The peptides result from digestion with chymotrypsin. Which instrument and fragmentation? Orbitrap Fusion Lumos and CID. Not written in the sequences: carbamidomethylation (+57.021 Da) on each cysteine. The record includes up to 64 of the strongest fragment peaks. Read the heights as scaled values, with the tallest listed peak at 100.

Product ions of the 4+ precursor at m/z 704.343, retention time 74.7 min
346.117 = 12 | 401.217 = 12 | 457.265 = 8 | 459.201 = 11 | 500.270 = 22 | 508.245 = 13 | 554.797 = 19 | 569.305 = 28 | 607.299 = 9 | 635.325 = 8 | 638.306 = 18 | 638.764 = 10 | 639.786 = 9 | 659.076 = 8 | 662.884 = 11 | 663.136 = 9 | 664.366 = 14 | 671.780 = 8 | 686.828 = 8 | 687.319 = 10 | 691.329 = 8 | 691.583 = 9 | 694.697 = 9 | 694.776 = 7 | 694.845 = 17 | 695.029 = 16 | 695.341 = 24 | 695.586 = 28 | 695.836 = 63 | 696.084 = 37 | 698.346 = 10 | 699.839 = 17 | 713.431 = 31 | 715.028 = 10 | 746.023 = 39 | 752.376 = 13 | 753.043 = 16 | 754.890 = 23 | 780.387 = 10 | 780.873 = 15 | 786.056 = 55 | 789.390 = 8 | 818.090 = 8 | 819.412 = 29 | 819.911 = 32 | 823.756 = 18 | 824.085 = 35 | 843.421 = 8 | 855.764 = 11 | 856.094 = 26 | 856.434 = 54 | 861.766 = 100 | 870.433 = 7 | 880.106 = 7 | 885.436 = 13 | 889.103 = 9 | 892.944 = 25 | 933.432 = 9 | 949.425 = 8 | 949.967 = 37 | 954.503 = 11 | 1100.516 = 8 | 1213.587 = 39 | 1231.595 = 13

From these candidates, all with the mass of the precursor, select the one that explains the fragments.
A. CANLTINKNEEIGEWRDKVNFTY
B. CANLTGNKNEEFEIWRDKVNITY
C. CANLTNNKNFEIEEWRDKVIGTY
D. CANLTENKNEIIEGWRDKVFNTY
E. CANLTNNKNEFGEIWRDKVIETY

Selected: C, CANLTNNKNFEIEEWRDKVIGTY. Matched fragment ions of the b and y series: 7 for A, 8 for B, 13 for C, 7 for D and 10 for E.

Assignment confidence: high
Marked peaks: 861.766: y21+++, 786.056: y19+++, 949.967: y15++, 824.085: y20+++ iso1, 819.911: y13++ iso1, 819.412: y13++, 569.305: y9++, 892.944: y14++, 754.890: y12++, 823.756: y20+++, 699.839: precursor-H2O++++, 752.376: y18+++, 885.436: y22+++, 346.117: b3, 459.201: b4, 698.346: y11++